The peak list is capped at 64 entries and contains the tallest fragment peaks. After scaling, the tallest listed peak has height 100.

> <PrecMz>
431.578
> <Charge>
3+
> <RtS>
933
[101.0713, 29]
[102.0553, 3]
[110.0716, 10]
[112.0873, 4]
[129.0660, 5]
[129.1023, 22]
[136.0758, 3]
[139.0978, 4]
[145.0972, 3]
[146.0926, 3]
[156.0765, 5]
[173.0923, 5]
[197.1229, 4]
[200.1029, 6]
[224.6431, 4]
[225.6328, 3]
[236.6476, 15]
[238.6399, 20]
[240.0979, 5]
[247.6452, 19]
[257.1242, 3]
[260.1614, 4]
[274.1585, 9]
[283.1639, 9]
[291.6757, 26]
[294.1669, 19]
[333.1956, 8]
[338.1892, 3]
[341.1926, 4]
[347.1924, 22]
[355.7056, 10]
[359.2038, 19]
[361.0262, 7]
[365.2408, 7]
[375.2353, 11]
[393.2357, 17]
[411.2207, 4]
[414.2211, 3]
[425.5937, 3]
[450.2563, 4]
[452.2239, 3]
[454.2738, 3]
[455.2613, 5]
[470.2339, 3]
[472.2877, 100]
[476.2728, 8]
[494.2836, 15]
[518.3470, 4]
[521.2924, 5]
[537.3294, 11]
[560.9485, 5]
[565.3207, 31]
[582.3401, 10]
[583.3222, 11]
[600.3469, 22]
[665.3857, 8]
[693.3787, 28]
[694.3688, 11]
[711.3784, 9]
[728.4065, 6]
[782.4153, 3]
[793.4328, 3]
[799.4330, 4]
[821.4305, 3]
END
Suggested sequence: RHVTAQQPSRL
Certainty: very strong
Molecular formula: C54H93N21O16 | Theoretical neutral mass: 1291.7109 Da | Bonds covered: 7 of 10 | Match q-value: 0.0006 | Protein: Heterogeneous nuclear ribonucleoprotein D-like (HNRNPDL, O14979) | Location: 59-69 | Stretches of unproven order: R1-H2, S9-L11
Marked peaks:
y4: 472.2877
b5: 565.3207
Imm-Q: 101.0713
b6: 693.3787
y5: 600.3469
b6 2+: 347.1924
b4-H2O 2+: 238.6399
b4 2+: 247.6452
b2: 294.1669
b3: 393.2357
y4 2+: 236.6476
b4: 494.2836
a5: 537.3294
y5-NH3: 583.3222
y3: 375.2353
Imm-H: 110.0716
y5-H2O: 582.3401
y6-NH3: 711.3784
b5 2+: 283.1639
b5-H2O 2+: 274.1585
a6: 665.3857
b4-H2O: 476.2728
a3: 365.2408
y6: 728.4065
int. AQ: 200.1029
y4-NH3: 455.2613
int. TA: 173.0923
int. PSR: 341.1926
b3 2+: 197.1229
b7 2+: 411.2207
Imm-R-NH3: 112.0873
int. TA-CO: 145.0972
int. QQ: 257.1242
y4-H2O: 454.2738
b6-H2O 2+: 338.1892
b7: 821.4305
y7-NH3: 782.4153

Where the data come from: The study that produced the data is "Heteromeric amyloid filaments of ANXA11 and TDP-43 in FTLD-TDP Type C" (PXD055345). The sample comes from Homo sapiens. The sample: material: prefrontal cortex, sarkosyl-insoluble filament extract; clinical group: FTLD-TDP type C; extract: sarkosyl-insoluble, chymotrypsin digest; fraction: 4. Proteolysis: chymotrypsin. Fragmentation: HCD; instrument: Q Exactive Plus.